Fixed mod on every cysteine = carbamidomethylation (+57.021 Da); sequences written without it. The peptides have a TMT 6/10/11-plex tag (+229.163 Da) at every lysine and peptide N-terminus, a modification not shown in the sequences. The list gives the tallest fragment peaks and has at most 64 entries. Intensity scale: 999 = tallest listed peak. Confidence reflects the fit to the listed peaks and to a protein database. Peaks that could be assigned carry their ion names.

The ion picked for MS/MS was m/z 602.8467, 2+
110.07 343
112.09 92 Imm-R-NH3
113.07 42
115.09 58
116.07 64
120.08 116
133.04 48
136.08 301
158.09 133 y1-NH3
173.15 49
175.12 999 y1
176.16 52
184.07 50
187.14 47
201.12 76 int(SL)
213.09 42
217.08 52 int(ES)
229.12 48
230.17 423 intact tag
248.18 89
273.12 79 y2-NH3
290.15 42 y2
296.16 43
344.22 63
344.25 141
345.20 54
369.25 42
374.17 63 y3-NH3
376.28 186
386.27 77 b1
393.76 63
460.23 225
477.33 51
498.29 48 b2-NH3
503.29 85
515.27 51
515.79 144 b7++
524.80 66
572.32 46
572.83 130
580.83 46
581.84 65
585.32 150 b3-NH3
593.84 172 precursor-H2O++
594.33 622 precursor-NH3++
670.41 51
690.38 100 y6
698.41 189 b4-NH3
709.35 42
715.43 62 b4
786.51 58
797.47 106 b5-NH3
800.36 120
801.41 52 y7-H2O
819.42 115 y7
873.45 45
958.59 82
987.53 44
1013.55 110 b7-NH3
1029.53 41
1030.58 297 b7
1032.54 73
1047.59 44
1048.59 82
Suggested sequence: RESLVTN[Deamidated]R - high
Modifications: deamidation on N7; Elemental formula: C47[13C]4H90N15[15N]O17; Calculated mass: 1203.6774 Da; Precursor error: +1.2 ppm; Share of listed intensity explained: 55%; Bond coverage: 5 of 7; Protein: EF-hand calcium-binding domain-containing protein 14 (Efcab14, Q8BGQ6); Taxon: Mus musculus; Neutral mass: 1203.679 Da; Residues whose order the peaks leave open: S3-L4, V5-T6

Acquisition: Sample species: Mus musculus. Sample details: strain: C57BL/6J; material: pancreatic islets.